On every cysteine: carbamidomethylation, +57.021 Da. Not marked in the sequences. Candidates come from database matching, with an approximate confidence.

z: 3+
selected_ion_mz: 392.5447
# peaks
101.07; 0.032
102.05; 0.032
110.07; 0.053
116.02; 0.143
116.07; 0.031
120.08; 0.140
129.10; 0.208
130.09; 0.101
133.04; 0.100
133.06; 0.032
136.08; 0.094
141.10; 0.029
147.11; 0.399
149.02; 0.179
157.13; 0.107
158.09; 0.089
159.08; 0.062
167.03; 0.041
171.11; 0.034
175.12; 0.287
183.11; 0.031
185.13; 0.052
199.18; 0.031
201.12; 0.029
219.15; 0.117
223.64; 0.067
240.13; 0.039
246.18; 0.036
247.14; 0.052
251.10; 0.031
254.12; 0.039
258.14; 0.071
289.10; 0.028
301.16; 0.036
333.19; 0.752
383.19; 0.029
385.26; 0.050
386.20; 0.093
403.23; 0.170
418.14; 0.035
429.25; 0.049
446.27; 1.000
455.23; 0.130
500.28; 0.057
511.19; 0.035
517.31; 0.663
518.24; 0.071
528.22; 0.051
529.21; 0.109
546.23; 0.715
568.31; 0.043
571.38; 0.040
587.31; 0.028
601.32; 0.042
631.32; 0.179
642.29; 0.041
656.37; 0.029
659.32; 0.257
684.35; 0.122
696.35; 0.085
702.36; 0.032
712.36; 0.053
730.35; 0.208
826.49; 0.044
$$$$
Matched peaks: 175.12 -> y1 +R, 333.19 -> y3 +GT, 446.27 -> y4 +L, 223.64 -> y4^2+, 517.31 -> y5 +A, 258.14 -> b2 +KE, 386.20 -> b3 +Q, 546.23 -> b4 +C, 659.32 -> b5 +L, 730.35 -> b6 +A, 158.09 -> y1-17, 429.25 -> y4-17, 500.28 -> y5-17, 240.13 -> b2-18, 528.22 -> b4-18, 529.21 -> b4-17, 642.29 -> b5-17, 518.24 -> a4, 631.32 -> a5, 702.36 -> a6, 157.13 -> int. LA-28, 159.08 -> int. GT, 171.11 -> int. LG, 185.13 -> int. LA, 289.10 -> int. QC, 418.14 -> int. EQC, 101.07 -> imm(Q), 102.05 -> imm(E), 133.04 -> imm(C(cam))
First choice: KEQCLALGTR (99%)
Mods: only the fixed ones | Theoretical neutral mass: 1174.6128 Da | Cleavages seen: 7 of 9 | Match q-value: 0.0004 | Stretches of unproven order: K1-E2, G8-T9

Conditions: Sampled organism(s): Nicotiana benthamiana. Experimental condition: material: leaf nuclear fractions and isolated Cajal bodies; extract: fluorescence-activated sorted nuclei and particles, crosslink reversed; method: label-free, Orbitrap Exploris 480, top20 HCD; pooled peak list. The digestion used trypsin. Where isotope peaks gave a fragment's charge, it was converted to its singly charged m/z.